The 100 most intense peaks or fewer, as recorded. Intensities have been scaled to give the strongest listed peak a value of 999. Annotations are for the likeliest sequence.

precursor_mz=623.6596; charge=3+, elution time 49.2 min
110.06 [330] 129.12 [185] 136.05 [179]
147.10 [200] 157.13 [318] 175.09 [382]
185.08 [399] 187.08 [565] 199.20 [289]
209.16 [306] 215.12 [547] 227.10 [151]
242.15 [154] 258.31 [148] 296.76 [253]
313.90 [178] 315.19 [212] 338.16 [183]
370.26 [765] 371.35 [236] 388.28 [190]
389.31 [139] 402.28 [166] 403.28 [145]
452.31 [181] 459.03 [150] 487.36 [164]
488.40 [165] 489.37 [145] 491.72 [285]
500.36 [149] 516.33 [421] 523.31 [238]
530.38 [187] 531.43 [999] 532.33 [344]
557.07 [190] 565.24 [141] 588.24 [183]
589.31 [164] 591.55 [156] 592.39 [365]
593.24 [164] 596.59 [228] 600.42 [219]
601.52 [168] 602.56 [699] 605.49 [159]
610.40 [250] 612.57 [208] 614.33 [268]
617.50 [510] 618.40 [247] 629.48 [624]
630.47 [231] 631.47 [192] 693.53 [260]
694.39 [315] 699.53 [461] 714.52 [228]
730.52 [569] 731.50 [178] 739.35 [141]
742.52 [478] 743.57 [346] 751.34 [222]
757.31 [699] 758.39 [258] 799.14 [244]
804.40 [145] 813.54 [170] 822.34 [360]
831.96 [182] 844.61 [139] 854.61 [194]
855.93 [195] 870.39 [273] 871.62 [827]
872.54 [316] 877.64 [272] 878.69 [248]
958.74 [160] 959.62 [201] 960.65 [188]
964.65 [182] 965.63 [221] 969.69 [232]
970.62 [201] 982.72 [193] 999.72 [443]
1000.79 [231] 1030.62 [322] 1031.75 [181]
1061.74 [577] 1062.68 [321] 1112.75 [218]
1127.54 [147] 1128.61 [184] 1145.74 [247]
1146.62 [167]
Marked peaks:
mz,ion
175.09,y1
402.28,y3
516.33,y4
629.48,y5
315.19,y5(2+)
742.52,y6
871.62,y7
999.72,y8
1112.75,y9
557.07,y9(2+)
209.16,b2
338.16,b3
452.31,b4
523.31,b5
757.31,b7
870.39,b8
1127.54,b10
157.13,y1-H2O
110.06,H immonium
758.39,b7+i
872.54,y7+i
1000.79,y8+i
Best candidate: HAENASM(ox)LQELLNVKR (99%)
Modified residues: oxidation on M7
Molecular formula: C78H133N25O26S
Calculated monoisotopic mass: 1867.9574 Da
Mass error: -0.2 ppm
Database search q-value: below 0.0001
Protein's organism: Toxoplasma gondii
Neutral mass: 1867.957 Da
Stretches of unproven order: H1-A2, S6-M7, V14-K15

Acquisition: Taxon: Toxoplasma gondii. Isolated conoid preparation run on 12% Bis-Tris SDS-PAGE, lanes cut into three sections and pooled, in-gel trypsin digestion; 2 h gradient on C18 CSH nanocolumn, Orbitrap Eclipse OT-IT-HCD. Protein cleavage by trypsin. Measurements were performed with Orbitrap Eclipse as the instrument. Low-resolution MS/MS; allow 0.5 m/z on fragment masses.